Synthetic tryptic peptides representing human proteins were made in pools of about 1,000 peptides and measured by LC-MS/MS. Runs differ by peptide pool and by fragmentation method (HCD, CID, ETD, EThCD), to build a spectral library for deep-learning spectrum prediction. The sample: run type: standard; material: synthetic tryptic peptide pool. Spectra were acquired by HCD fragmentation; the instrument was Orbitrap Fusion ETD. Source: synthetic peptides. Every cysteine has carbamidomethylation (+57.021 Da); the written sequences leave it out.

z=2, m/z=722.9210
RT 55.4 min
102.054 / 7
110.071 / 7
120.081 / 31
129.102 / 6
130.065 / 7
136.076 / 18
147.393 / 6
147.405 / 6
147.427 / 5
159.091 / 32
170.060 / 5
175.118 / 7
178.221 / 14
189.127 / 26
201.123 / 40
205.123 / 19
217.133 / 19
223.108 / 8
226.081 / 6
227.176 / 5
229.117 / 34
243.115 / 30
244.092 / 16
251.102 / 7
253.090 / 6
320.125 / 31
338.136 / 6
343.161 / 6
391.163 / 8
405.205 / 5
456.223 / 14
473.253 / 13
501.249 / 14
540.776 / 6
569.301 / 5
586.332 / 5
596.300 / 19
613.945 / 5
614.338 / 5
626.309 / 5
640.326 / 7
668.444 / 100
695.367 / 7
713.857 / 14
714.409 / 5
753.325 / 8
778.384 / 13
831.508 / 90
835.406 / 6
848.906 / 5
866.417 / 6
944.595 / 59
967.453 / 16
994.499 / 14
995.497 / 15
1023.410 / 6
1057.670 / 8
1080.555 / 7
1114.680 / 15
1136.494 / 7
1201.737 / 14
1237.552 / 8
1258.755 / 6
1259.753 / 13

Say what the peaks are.
  175.118 y1
  668.444 y6
  831.508 y7
  944.595 y8
  1057.670 y9
  1114.680 y10
  1201.737 y11
  1258.755 y12
  501.249 b5
  614.338 b6
  596.300 b6-H2O
  473.253 a5
  586.332 a6
  714.409 parent-NH3++
  227.176 int(LL)
  136.076 immonium Y
  159.091 immonium W

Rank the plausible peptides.
  WGSGLLYPVALLR (0.99)